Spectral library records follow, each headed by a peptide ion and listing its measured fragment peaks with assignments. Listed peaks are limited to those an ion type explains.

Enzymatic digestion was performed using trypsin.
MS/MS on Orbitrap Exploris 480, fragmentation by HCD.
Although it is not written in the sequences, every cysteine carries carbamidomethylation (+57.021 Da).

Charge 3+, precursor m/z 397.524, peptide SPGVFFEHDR
120.080/999 = immonium F
155.081/210 = internal PG
157.096/454 = a2
175.118/262 = y1
185.091/142 = b2
214.105/82 = y3++
254.149/116 = internal PGV
269.622/69 = y4-H2O++
304.163/79 = internal GVF
352.156/132 = y5++
368.510/545 = y9+++
425.693/285 = y6++
427.203/247 = y3
475.226/94 = y7++
503.737/276 = y8++
556.245/304 = y4
703.309/406 = y5
850.378/413 = y6
Estimated confidence: 0.99

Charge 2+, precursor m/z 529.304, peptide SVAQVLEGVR
159.111/999 = a2
175.117/333 = y1
187.106/452 = b2
200.101/309 = internal AQ
299.168/87 = internal VAQ
331.206/172 = y3
391.726/110 = y7-H2O++
460.247/201 = y4
573.328/533 = y5
672.396/594 = y6
783.431/108 = y7-NH3
800.458/298 = y7
871.489/771 = y8
Estimated confidence: 0.99

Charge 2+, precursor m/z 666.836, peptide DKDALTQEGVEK
129.101/907 = y1-H2O
130.086/80 = y1-NH3
147.112/207 = y1
226.117/483 = b2-H2O
227.100/54 = b2-NH3
244.127/308 = b2
258.143/146 = y2-H2O
276.154/202 = y2
341.143/171 = b3-H2O
359.154/415 = b3
402.197/44 = a4
430.190/213 = b4
432.243/263 = y4
515.279/85 = a5
525.265/45 = b5-H2O
543.275/237 = b5
561.285/188 = y5
609.320/221 = y11++
657.828/186 = p-H2O++
658.321/172 = p-NH3++
672.315/94 = y6-NH3
689.345/189 = y6
772.379/61 = b7
790.388/912 = y7
903.472/499 = y8
958.439/72 = b9
974.509/583 = y9
1057.513/71 = b10
1071.522/65 = y10-H2O
1089.535/999 = y10
Estimated confidence: 0.99